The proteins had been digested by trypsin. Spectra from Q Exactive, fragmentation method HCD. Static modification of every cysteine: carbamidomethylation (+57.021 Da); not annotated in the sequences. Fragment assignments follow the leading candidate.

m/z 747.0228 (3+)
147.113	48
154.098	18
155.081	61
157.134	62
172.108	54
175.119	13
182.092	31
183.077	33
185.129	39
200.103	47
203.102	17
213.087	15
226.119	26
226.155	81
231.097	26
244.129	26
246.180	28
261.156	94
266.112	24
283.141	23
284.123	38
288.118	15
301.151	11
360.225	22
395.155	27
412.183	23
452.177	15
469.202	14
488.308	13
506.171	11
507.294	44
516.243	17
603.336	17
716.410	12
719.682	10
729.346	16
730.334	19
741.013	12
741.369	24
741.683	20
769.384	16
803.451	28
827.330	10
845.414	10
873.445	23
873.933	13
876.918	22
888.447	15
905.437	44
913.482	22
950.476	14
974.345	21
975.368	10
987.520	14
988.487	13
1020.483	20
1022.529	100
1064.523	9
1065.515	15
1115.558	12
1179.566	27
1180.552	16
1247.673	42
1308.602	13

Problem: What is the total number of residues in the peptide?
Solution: 20 amino acid residues.

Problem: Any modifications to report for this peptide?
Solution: Modified: yes (oxidation on M9).

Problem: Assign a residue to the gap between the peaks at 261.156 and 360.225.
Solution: Gap: 99.069 | Match: valine (V) | Residue mass: 99.068

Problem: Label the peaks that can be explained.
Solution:
147.113: y1
155.081: internal GP
172.108: a2
182.092: b2-H2O
183.077: b2-NH3
200.103: b2
203.102: internal TE-CO
213.087: internal TE-H2O
226.155: internal PK
231.097: internal TE
244.129: y2-NH3
261.156: y2
283.141: b3-H2O
284.123: b3-NH3
288.118: internal TEG
301.151: b3
360.225: y3
412.183: b4-H2O
469.202: b5-H2O
506.171: internal PCTM(ox)
507.294: y4
516.243: internal PGVFD
741.013: parent-H2O³⁺
769.384: y6
827.330: b8-H2O
876.918: y15²⁺
905.437: y16²⁺
988.487: y18-CH4SO²⁺
1020.483: y18²⁺
1022.529: y9
1247.673: y11

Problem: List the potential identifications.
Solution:
1) QATEGPCTM(ox)PKPGVFDFVNK (prob. 99%)
Looks chimeric with: ALENNM(ox)SLDEIVK [z=2] - b2 185.129, y2 246.180, y4 488.308, y5 603.336, y7 803.451, y9 1064.523